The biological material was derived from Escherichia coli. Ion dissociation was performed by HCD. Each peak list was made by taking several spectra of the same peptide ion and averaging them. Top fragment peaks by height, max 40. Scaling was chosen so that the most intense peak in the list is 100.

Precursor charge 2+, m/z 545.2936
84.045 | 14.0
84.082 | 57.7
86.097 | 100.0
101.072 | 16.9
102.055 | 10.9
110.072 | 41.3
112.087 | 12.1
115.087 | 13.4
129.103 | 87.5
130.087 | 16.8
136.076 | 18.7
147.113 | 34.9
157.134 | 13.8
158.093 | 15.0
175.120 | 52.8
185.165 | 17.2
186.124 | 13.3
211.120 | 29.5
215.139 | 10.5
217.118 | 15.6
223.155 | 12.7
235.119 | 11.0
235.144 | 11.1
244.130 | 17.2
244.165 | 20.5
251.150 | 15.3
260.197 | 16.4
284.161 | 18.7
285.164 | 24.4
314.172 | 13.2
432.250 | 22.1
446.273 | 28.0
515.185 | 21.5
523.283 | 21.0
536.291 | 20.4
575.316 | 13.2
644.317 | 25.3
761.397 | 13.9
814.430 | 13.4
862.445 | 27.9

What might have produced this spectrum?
{"ARTWELGTR": "confident, 99%"}

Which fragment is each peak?
  175.120 y(1)+
  446.273 y(4)+
  575.316 y(5)+
  761.397 y(6)+
  862.445 y(7)+
  644.317 b(5)+
  814.430 b(7)+
  158.093 y(1)-NH3+
  211.120 b(2)-NH3+
  536.291 p-H2O++
  84.045 E-H2O immonium
  86.097 L/I immonium
  102.055 E immonium
  112.087 R-NH3 immonium

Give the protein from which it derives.
Fe(3+) dicitrate transport protein FecA (fecA, P13036), residues 570 to 578.